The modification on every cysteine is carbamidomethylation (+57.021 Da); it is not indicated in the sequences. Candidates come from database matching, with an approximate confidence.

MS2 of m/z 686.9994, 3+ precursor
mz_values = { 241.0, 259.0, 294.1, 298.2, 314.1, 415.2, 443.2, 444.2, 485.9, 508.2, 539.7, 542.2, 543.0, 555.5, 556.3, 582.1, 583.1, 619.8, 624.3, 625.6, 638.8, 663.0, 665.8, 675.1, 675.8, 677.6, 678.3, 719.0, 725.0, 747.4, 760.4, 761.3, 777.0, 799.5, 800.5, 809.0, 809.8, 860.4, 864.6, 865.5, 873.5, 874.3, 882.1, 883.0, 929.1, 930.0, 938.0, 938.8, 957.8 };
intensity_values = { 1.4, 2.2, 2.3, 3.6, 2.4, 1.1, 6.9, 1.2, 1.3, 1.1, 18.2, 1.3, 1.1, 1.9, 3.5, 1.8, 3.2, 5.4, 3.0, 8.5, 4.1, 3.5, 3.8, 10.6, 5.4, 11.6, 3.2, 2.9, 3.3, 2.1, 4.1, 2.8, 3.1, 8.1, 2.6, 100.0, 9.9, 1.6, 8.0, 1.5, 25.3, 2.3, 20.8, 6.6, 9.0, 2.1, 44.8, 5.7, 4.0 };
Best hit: ALEEPAVDM[Oxidation]LHTVTDM[Oxidation]VR
Probability correct: 0.30
Competing matches: ALEEPAVDM[Oxidation]LH[Oxidation]TVTDMVR (prob. 0.05); none of these (prob. 0.65)
Neutral mass: 2057.976 Da
Identified fragments for the first candidate:
m/z 314.1: b_3
m/z 443.2: b_4
m/z 444.2: b_4 13C
m/z 539.7: y_14^3+
m/z 675.1: y_11^2+
m/z 725.0: y_12^2+
m/z 760.4: y_13^2+
m/z 809.0: y_14^2+
m/z 864.6: y_15-18^2+
m/z 873.5: y_15^2+
m/z 929.1: y_16-18^2+
m/z 938.0: y_16^2+

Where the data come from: The sample under study is from Homo sapiens. Recorded for this sample: strain: 293T; material: cell lysate; extract: streptavidin affinity purification. Enzyme used for proteolysis: trypsin. Measurements were performed with LTQ Orbitrap Velos as the instrument. Fragment masses are of low resolution, good to about 0.5 m/z.